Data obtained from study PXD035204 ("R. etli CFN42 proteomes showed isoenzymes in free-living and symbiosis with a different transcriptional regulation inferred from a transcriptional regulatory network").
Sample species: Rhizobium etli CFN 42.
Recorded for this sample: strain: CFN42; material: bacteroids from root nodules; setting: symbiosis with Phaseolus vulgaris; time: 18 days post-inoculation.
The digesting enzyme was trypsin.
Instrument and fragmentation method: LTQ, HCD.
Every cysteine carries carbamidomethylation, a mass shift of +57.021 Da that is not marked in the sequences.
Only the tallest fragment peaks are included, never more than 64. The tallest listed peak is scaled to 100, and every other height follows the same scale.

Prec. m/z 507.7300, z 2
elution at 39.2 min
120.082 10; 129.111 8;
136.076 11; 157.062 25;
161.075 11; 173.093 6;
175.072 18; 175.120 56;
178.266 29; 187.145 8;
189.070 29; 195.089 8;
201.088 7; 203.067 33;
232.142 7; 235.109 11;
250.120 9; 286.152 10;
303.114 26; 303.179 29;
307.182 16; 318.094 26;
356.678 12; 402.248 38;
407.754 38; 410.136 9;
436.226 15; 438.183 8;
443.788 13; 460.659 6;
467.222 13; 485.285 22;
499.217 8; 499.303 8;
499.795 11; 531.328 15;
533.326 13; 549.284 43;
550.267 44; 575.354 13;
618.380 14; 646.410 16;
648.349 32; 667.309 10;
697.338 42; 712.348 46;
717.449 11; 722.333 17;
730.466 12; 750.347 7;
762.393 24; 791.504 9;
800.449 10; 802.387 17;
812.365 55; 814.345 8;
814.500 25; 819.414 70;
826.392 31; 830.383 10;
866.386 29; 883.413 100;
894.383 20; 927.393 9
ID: MGNYM(ox)VQR
Est. probability: 0.99
Chemical formula: C41H67N13O13S2 | Theoretical neutral mass: 1013.4423 Da | Mass error: +3.1 ppm | Intensity explained: 46% | Backbone bonds with an ion: 7 of 7 | From protein: Probable 6-phosphogluconate dehydrogenase protein (RHE_CH03488, Q2K4J2) | Location: 11-18 | Order taken from the database: none
Assigned peaks:
136.076  Imm-Y
161.075  a2
175.120  y1
189.070  b2
286.152  y2-NH3
303.114  b3
303.179  y2
356.678  y5^2+
402.248  y3
485.285  y4-CH4SO
499.217  prec-NH3^2+
549.284  y4
648.349  y5-CH4SO
712.348  y5
762.393  y6-CH4SO
819.414  y7-CH4SO
826.392  y6
866.386  y7-NH3
883.413  y7